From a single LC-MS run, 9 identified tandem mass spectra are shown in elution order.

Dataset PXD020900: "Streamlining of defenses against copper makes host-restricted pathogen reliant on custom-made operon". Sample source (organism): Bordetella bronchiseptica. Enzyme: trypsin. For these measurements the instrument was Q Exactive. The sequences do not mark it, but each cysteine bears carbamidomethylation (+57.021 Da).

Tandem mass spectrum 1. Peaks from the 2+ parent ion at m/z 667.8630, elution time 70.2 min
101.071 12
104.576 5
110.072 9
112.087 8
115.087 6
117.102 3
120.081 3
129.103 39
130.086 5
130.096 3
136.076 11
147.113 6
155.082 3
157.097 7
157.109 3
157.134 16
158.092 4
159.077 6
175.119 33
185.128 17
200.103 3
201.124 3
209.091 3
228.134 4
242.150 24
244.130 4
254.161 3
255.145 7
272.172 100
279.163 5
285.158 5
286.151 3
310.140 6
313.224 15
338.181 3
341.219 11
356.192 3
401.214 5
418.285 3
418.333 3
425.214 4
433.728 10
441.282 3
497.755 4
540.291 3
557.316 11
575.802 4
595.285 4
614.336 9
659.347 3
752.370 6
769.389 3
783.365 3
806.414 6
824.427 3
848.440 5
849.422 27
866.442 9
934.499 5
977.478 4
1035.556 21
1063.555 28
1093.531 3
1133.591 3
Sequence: ALGVQPPDREPR
Match probability: 99%
Cleavages seen: 9 of 11; Precursor neutral mass: 1333.711 Da
Fragment matches: y2+ (272.172); internal-GV-CO (129.103); y1+ (175.119); b10+ (1063.555); y7-NH3+ (849.422); b3+ (242.150); a10+ (1035.556); b2+ (185.128); a2+ (157.134); a4+ (313.224); imm(Q) (101.071); y4+ (557.316); b4+ (341.219); y7++ (433.728); y7+ (866.442); imm(R-NH3) (112.087); internal-GV (157.097); y2-NH3+ (255.145); internal-PPD (310.140); y6-NH3+ (752.370); y3+ (401.214); internal-GVQ (285.158); y7-H2O+ (848.440); internal-VQ (228.134); y10++ (575.802); y8-NH3+ (977.478); y7-NH3++ (425.214); internal-PPDRE (595.285); y8++ (497.755); y1-NH3+ (158.092); y6+ (769.389); y4-NH3+ (540.291); y1-H2O+ (157.109); precursor-NH3++ (659.347); internal-RE (286.151); y2-H2O+ (254.161)

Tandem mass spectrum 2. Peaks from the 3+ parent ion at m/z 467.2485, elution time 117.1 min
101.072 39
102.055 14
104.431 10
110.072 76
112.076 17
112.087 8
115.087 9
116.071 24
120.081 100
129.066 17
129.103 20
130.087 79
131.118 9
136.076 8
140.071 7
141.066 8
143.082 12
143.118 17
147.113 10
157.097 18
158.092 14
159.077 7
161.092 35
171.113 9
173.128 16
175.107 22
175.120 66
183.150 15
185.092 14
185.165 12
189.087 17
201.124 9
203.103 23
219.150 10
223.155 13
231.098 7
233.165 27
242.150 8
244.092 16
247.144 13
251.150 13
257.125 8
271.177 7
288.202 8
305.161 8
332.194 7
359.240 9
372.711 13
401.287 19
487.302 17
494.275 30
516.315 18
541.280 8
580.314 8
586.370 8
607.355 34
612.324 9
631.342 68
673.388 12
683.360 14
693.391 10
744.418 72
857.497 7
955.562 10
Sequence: TTENPIHITAFR
Match probability: 99%
Cleavages seen: 6 of 11; Precursor neutral mass: 1398.724 Da
Fragment matches: imm(F) (120.081); imm(H) (110.072); y6+ (744.418); y1+ (175.120); y5+ (607.355); y4+ (494.275); b2+ (203.103); a2+ (175.107); b2-H2O+ (185.092); y1-NH3+ (158.092); imm(E) (102.055); y6++ (372.711); y2-NH3+ (305.161); imm(R-NH3) (112.087); y7+ (857.497)

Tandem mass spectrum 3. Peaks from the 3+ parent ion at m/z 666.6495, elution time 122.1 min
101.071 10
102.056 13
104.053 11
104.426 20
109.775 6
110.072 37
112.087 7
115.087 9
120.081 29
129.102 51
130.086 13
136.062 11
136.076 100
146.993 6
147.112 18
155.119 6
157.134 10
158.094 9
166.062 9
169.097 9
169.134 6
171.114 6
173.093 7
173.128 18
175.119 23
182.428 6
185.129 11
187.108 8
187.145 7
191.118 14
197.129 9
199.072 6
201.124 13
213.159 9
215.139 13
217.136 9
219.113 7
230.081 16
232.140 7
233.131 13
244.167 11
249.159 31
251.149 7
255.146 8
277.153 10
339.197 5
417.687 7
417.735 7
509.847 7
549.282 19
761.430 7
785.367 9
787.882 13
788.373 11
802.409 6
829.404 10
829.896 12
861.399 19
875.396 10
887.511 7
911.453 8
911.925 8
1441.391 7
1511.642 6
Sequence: LYM[+15.9949]DEVSLRPNDNYPR
Match probability: 90%
Cleavages seen: 5 of 15; Precursor neutral mass: 1996.927 Da
Fragment matches: imm(Y) (136.076); a2+ (249.159); y1+ (175.119); y14++ (861.399); y4+ (549.282); imm(E) (102.056); y13++ (787.882); imm(M) (104.053); y14-CH4SO++ (829.404); y7+ (875.396); b2+ (277.153); y1-NH3+ (158.094); y2-NH3+ (255.146); imm(R-NH3) (112.087)

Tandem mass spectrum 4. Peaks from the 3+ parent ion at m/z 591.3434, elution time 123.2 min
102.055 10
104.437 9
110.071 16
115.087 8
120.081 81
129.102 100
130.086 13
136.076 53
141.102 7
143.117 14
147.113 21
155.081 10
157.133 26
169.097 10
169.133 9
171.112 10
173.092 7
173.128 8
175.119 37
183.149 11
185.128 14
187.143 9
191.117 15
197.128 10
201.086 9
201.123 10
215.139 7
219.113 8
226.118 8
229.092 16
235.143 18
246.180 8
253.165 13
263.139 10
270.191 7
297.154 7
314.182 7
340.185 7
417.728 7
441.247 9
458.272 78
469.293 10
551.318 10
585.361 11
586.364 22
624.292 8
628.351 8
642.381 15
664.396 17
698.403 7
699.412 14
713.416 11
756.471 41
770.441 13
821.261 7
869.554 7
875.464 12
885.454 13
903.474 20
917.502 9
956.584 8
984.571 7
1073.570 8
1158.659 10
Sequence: IRFPNTSSIGIKPVSR
Match probability: 99%
Cleavages seen: 9 of 15; Precursor neutral mass: 1771.008 Da
Fragment matches: imm(F) (120.081); y4+ (458.272); y7+ (756.471); y1+ (175.119); y5+ (586.364); b8+ (903.474); b2-NH3+ (253.165); b8-H2O+ (885.454); y4-NH3+ (441.247); b5+ (628.351); y9+ (956.584); b10+ (1073.570); y8+ (869.554); b2+ (270.191)

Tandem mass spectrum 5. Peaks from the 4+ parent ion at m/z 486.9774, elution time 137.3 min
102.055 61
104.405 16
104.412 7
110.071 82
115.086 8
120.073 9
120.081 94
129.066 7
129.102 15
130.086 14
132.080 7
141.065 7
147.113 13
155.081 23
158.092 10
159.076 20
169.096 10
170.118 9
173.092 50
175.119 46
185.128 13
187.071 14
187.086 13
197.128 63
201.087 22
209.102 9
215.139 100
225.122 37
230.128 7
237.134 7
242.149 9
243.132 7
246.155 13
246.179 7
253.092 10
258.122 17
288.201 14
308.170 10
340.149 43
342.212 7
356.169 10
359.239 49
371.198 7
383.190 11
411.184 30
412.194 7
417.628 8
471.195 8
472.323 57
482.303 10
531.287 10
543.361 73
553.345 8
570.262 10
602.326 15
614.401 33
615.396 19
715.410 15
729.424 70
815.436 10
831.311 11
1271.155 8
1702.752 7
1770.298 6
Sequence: AEFGMHDENVDFAHVVK
Match probability: 90%
Cleavages seen: 6 of 16; Precursor neutral mass: 1943.880 Da
Fragment matches: imm(F) (120.081); imm(H) (110.071); imm(E) (102.055); a2+ (173.092); b2+ (201.087); y1-H2O+ (129.102); y1-NH3+ (130.086); y1+ (147.113); internal-AHV (308.170); internal-FAH (356.169); y7+ (815.436); y4+ (482.303); internal-DFAH (471.195); y5+ (553.345); y2+ (246.179)
Probable co-eluting peptide: ELDAALALR, charge 2, m/z 486.28; its peaks: y1+ (175.119); b2+ (243.132); y2+ (288.201); y3+ (359.239); y4+ (472.323); y5+ (543.361); y7+ (729.424)

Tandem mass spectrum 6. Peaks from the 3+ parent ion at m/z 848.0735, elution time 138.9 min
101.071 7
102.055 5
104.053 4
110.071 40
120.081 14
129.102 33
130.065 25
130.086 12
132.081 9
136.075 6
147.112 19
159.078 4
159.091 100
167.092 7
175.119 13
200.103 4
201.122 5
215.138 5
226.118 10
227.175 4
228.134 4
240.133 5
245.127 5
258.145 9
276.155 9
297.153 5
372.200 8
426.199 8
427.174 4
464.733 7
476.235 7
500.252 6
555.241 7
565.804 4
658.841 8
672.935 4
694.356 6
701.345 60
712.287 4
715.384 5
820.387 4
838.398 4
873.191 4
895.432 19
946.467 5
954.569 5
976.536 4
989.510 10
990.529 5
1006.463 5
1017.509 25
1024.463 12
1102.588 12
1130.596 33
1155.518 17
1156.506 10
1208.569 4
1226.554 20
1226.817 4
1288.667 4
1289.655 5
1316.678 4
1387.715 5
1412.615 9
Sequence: TGGRPFVSGSALWAMEGHPQAEEK
Match probability: 99%
Cleavages seen: 15 of 23; Precursor neutral mass: 2541.199 Da
Fragment matches: imm(W) (159.091); y6+ (701.345); imm(H) (110.071); y1-H2O+ (129.102); b12+ (1130.596); b11+ (1017.509); y11+ (1226.554); y8+ (895.432); y1+ (147.112); y10+ (1155.518); imm(F) (120.081); y9+ (1024.463); y1-NH3+ (130.086); a11+ (989.510); internal-PQ (226.118); y2-H2O+ (258.145); y12+ (1412.615); y2+ (276.155); internal-PQAE (426.199); b4+ (372.200); b13++ (658.841); b10-H2O++ (464.733); internal-PQAEE (555.241); imm(Q) (101.071); y4+ (476.235); b11-H2O++ (500.252); b14++ (694.356); internal-PQA (297.153); imm(E) (102.055); b10+ (946.467); internal-PF (245.127); b14+ (1387.715); y9-H2O+ (1006.463); b7+ (715.384); imm(M) (104.053); b13+ (1316.678); b2+ (159.078); b12++ (565.804); internal-QA (200.103); y7-H2O+ (820.387); y7+ (838.398)

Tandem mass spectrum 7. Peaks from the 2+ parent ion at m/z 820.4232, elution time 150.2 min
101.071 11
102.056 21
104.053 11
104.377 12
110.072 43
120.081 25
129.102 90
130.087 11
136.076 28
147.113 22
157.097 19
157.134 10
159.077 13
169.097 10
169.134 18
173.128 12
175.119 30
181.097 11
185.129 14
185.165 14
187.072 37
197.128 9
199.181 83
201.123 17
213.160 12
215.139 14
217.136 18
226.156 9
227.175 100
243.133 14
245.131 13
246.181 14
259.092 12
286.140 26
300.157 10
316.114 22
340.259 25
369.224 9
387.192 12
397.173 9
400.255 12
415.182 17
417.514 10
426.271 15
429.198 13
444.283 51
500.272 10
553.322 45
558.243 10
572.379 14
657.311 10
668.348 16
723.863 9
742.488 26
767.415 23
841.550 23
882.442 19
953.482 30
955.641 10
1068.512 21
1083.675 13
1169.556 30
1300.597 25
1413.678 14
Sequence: LIIMTDADVDGAHIR
Match probability: 99%
Cleavages seen: 10 of 14; Precursor neutral mass: 1638.832 Da
Fragment matches: b2+ (227.175); a2+ (199.181); y5+ (553.322); imm(H) (110.072); y1+ (175.119); y11+ (1169.556); y9+ (953.482); internal-ADV (286.140); b3+ (340.259); y12+ (1300.597); y7+ (767.415); y10+ (1068.512); y8+ (882.442); y6+ (668.348); y13+ (1413.678); imm(M) (104.053)

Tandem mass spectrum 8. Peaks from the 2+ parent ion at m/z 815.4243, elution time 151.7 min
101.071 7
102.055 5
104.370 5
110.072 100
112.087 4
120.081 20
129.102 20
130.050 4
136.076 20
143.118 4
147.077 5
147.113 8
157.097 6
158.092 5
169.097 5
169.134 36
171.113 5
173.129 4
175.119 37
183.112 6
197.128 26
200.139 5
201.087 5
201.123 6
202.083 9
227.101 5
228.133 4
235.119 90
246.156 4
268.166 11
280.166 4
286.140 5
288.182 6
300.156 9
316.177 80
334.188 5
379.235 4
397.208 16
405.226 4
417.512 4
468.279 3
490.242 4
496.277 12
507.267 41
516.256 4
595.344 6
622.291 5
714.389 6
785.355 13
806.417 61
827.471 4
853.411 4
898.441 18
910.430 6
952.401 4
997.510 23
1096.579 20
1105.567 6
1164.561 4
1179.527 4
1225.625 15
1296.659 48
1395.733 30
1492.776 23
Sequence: HPVAEVVIYDNFAR
Match probability: 99%
Cleavages seen: 12 of 13; Precursor neutral mass: 1628.834 Da
Fragment matches: imm(H) (110.072); b2+ (235.119); b3-H2O+ (316.177); precursor-H2O++ (806.417); y11+ (1296.659); y4+ (507.267); y1+ (175.119); internal-PV-CO (169.134); y12+ (1395.733); internal-PV (197.128); y8+ (997.510); y13+ (1492.776); imm(Y) (136.076); imm(F) (120.081); y9+ (1096.579); y7+ (898.441); internal-PVAE (397.208); y10+ (1225.625); y6+ (785.355); internal-PVAEV (496.277); internal-PVA (268.166); internal-VAE (300.156); internal-PVAEVV (595.344); b10-H2O+ (1105.567); b7-H2O+ (714.389); y5+ (622.291); b3+ (334.188); imm(E) (102.055); internal-AE (201.087); y1-NH3+ (158.092); internal-VA (171.113); b5-H2O+ (516.256); y4-NH3+ (490.242); imm(R-NH3) (112.087); internal-VA-CO (143.118); b4+ (405.226); y2+ (246.156); b8-H2O+ (827.471)

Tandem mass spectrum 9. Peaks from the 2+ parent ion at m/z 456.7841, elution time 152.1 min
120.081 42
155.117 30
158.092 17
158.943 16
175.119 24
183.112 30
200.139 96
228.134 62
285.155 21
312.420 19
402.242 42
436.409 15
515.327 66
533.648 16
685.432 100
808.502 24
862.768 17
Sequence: NLGIIGLGR
Match probability: 99%
Cleavages seen: 5 of 8; Precursor neutral mass: 911.554 Da
Fragment matches: y7+ (685.432); a2+ (200.139); y5+ (515.327); b2+ (228.134); y4+ (402.242); y1+ (175.119); b3+ (285.155); y1-NH3+ (158.092)